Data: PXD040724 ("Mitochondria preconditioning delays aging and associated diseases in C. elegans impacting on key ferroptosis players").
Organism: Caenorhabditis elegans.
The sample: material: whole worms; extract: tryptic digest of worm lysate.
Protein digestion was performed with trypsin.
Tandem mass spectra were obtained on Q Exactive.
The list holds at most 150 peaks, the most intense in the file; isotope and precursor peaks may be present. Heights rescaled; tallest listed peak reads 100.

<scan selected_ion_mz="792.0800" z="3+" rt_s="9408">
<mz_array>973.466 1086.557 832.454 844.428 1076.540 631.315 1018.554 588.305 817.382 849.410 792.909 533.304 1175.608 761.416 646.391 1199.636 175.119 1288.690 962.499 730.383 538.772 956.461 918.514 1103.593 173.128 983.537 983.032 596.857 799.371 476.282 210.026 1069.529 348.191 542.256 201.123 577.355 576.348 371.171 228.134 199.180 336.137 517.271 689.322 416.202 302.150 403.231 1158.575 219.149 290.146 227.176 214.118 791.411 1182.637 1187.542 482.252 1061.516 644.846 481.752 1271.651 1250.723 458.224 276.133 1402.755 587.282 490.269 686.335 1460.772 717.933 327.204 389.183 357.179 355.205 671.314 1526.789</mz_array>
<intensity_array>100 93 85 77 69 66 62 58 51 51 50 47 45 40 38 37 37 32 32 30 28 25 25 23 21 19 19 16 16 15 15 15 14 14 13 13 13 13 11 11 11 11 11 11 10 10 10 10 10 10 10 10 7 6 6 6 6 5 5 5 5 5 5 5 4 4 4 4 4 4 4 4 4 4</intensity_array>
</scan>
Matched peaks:
ion	m/z
y1 +R	175.119
y2 +D	290.146
y3 +L	403.231
y4 +N	517.271
y5 +N	631.315
y6 +V	730.383
y7 +N	844.428
y8 +E	973.466
y9 +I	1086.557
y10 +L	1199.636
b4	490.269
b8	849.410
b9 +I	962.499
b9++	481.752
b10 +N	1076.540
b10++	538.772
b11 +V	1175.608
b11++	588.305
b12 +L	1288.690
b12++	644.846
y6-NH3++	357.179
y9-NH3	1069.529
b5-NH3	587.282
b8-H2O++	416.202
b11-NH3	1158.575
b12-NH3	1271.651
LI-CO internal	199.180
VN internal	214.118
LI internal	227.176
IN internal	228.134
INV internal	327.204
b9++ M+1	482.252
Rank 1: KFDVNSSAINVLIENVNNLDR
Certainty: 99%
Modified residues: none
Formula: C102H168N30O35
Calculated mass: 2373.2288 Da
Explained intensity: 54%
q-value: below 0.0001
From protein: Probable clathrin heavy chain 1 (chc-1, P34574)
Species: Caenorhabditis elegans
Neutral mass: 2373.218 Da
Stretches of unproven order: K1-V4, N5-A8